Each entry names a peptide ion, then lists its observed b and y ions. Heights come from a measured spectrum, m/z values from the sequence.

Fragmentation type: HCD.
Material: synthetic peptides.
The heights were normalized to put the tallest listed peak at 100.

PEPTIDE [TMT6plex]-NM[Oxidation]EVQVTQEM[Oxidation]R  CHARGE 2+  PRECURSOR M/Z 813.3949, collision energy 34
175.1190	81	y1
322.1544	100	y2
344.2131	92	b1
451.1969	6	y3
491.2485	19	b2
579.2555	9	y4
620.2911	37	b3
680.3032	19	y5
719.3596	37	b4
779.3716	9	y6
847.4181	35	b5
907.4302	12	y7
946.4865	29	b6
1006.4986	10	y8
1047.5342	12	b7
1135.5413	6	y9
1175.5928	6	b8
1304.6354	14	b9

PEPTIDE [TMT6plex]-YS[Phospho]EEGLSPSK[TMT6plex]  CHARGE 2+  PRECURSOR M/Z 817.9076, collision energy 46
376.2757	89	y1
393.2336	100	b1
560.3605	86	y3
647.3926	25	y4

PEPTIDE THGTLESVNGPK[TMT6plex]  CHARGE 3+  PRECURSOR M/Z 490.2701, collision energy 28
237.1679	74	y2^2
239.1139	19	b2
265.6786	32	y3^2
322.7001	9	y4^2
363.6745	8	b7^2
376.2757	55	y1
397.1830	5	b4
473.3285	100	y2
498.7409	14	b10^2
510.2671	13	b5
530.3500	59	y3
587.3375	6	y9^2
639.3097	32	b6
644.3929	56	y4
726.3417	55	b7
825.4101	17	b8
939.4531	6	b9

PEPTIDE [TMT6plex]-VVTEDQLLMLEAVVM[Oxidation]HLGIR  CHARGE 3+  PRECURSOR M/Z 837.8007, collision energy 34
175.1190	5	y1
329.2386	3	b1
345.2245	12	y3
421.2393	3	y7^2
428.3070	18	b2
458.3085	11	y4
506.2920	3	y9^2
529.3547	14	b3
595.3674	16	y5
658.3973	22	b4
742.4028	14	y6
773.4243	25	b5
841.4713	19	y7
901.4828	100	b6
940.5397	17	y8
1011.5768	20	y9
1014.5669	61	b7
1127.6510	34	b8
1140.6194	21	y10
1253.7035	14	y11
1258.6914	11	b9
1384.7439	12	y12

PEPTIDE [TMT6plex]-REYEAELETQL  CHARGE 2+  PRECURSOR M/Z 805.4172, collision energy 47
132.1019	20	y1
260.1605	4	y2
386.2713	26	b1
439.7321	37	b5^2
490.2508	100	y4
504.2534	98	b6^2
515.3139	10	b2
560.7955	15	b7^2
625.3167	8	b8^2
678.3773	7	b3
807.4199	45	b4
878.4570	22	b5
1007.4995	55	b6
1120.5836	4	b7
1249.6262	5	b8

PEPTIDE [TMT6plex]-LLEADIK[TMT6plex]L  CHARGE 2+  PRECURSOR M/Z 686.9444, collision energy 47
343.2543	100	b1
456.3383	40	b2
489.3598	44	y2
585.3809	45	b3
602.4438	35	y3
621.3971	1	b7^2
656.4180	13	b4
717.4708	7	y4
771.4450	77	b5
788.5079	8	y5
884.5291	7	b6
917.5505	7	y6
1030.6345	6	y7

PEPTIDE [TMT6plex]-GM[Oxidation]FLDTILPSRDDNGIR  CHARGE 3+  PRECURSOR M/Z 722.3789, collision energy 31
175.1190	21	y1
459.2674	50	y4
574.2944	14	y5
678.8651	100	y12^2
796.4212	7	b12^2
809.4065	29	b5
853.9347	36	b13^2
866.4548	7	y15^2
910.4542	7	b6
996.0089	14	b16^2
1023.5382	7	b7

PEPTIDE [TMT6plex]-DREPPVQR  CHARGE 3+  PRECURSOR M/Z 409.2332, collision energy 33
175.1190	49	y1
250.1530	5	y4^2
251.1528	72	b2^2
298.6794	27	y5^2
303.1775	16	y2
315.6741	100	b3^2
345.1971	22	b1
364.2004	29	b4^2
402.2459	21	y3
412.7268	20	b5^2
441.2512	28	y7^2
462.2610	36	b6^2
499.2987	61	y4
526.2903	28	b7^2
596.3515	100	y5
725.3940	11	y6

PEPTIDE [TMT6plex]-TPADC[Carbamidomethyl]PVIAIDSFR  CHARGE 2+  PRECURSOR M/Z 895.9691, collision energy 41
175.1190	53	y1
322.1874	10	y2
331.2179	55	b1
409.2194	100	y3
499.3078	8	b3
524.2463	10	y4
614.3347	40	b4
637.3304	4	y5
708.3675	12	y6
774.3654	31	b5
821.4516	8	y7
871.4181	4	b6
920.5200	4	y8
970.4865	12	b7
1017.5728	17	y9
1083.5706	3	b8
1154.6077	2	b9
1177.6034	30	y10
1292.6304	4	y11
1363.6675	3	y12
1460.7202	13	y13
1616.8192	1	b13

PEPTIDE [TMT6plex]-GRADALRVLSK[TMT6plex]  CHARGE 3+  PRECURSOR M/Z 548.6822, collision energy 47
222.1500	13	b2^2
287.1917	11	b1
315.1821	69	b4^2
350.7006	8	b5^2
376.2757	100	y1
407.2426	5	b6^2
416.2843	5	y5^2
443.2928	14	b2
463.3078	91	y2
485.2932	18	b7^2
508.3449	33	y7^2
514.3299	15	b3
576.3918	64	y3
601.3770	5	y9^2
629.3568	44	b4
634.8854	4	b10^2
675.4603	30	y4
813.4780	15	b6

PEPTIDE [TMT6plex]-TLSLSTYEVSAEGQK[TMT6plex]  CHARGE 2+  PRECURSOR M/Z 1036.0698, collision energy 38
331.2179	84	b1
376.2757	100	y1
444.3019	55	b2
504.3343	27	y2
531.3340	90	b3
561.3558	84	y3
644.4180	47	b4
690.3984	27	y4
731.4501	35	b5
761.4355	28	y5
832.4977	24	b6
848.4675	59	y6
947.5359	26	y7
995.5611	18	b7
1076.5785	18	y8
1124.6036	43	b8
1223.6721	22	b9
1239.6418	12	y9
1310.7041	7	b10
1340.6896	7	y10
1381.7412	4	b11
1427.7216	15	y11
1510.7838	4	b12
1627.8376	5	y13

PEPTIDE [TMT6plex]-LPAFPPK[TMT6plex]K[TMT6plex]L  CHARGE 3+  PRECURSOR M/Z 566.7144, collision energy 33
343.2543	57	b1
472.3389	2	y4^2
489.3598	2	y2
511.3441	5	b3
520.8652	48	y5^2
594.3995	8	y6^2
605.3916	1	b7^2
629.9180	4	y7^2
658.4125	13	b4
678.4444	100	y8^2
943.6705	4	y4
1040.7233	8	y5

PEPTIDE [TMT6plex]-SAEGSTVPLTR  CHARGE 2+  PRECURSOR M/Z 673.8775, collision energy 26
175.1190	45	y1
276.1666	4	y2
317.2022	26	b1
388.2393	15	b2
486.3035	31	y4
517.2819	39	b3
574.3034	5	b4
585.3719	6	y5
661.3354	10	b5
762.3831	21	b6
830.4730	47	y8
861.4515	100	b7
959.5156	14	y9
1030.5527	27	y10
1071.5884	10	b9
1172.6360	29	b10